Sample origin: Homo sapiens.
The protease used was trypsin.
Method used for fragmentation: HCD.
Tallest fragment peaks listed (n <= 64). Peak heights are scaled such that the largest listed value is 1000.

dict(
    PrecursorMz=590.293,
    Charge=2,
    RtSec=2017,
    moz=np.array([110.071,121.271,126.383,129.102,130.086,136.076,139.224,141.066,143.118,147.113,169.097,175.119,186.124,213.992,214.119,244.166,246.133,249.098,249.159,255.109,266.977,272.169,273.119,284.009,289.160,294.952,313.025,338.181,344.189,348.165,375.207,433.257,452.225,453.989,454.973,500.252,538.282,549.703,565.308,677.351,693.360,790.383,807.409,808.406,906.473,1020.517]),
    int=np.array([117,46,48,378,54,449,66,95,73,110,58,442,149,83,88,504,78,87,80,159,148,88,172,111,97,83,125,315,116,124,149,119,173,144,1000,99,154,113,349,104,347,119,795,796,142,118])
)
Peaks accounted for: y1 (175.12), y2 (338.18), y3 (452.23), y4 (565.31), y5 (693.36), y6 (807.41), y7 (906.47), y8 (1020.52), b3 (273.12), y6-NH3 (790.38), b2-H2O (141.07), b3-H2O (255.11), imm. Y (136.08), y6 13C (808.41)
First choice: GTNVNQLNYR at M+1 [probable]
Elemental formula: C49H79N17O17 | Monoisotopic mass: 1177.5840 Da | Intensity explained: 48% | Bonds covered: 8 of 9 | Precursor neutral mass: 1178.571 Da (M+1 peak) | Residues whose order the peaks leave open: G1-T2